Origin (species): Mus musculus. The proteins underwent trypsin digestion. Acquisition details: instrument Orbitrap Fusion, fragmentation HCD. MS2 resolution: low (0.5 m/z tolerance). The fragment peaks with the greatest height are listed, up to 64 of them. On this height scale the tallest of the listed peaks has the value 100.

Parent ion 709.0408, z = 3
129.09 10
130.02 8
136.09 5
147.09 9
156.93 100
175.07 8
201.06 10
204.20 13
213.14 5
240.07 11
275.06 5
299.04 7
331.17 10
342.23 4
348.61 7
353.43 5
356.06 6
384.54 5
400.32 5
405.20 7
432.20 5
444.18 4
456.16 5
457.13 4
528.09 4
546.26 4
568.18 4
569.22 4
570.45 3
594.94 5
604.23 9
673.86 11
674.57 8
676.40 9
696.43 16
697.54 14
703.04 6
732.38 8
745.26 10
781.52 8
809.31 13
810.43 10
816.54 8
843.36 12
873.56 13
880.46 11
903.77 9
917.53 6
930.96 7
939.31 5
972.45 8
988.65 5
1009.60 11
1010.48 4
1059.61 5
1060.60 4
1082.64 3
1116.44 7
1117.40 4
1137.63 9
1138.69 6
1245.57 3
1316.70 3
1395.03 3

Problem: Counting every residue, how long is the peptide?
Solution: The peptide is 19 residues long.

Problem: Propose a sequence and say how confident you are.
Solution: VRLQQALAEQQQQNNTAGK (0.99)

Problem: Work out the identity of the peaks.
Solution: y1+ = 147.09, y2+ = 204.20, y3+ = 275.06, b6++ = 348.61, b7++ = 405.20, b10++ = 569.22, y6+ = 604.23, y18+++ = 676.40, b6+ = 696.43, p-H2O+++ = 703.04, y7+ = 732.38, a7+ = 781.52, y8-NH3+ = 843.36, b8+ = 880.46, b9+ = 1009.60, b9+ M+1 = 1010.48, y10+ = 1116.44, y10+ M+1 = 1117.40, b10+ = 1137.63, b10+ M+1 = 1138.69, y11+ = 1245.57, y12+ = 1316.70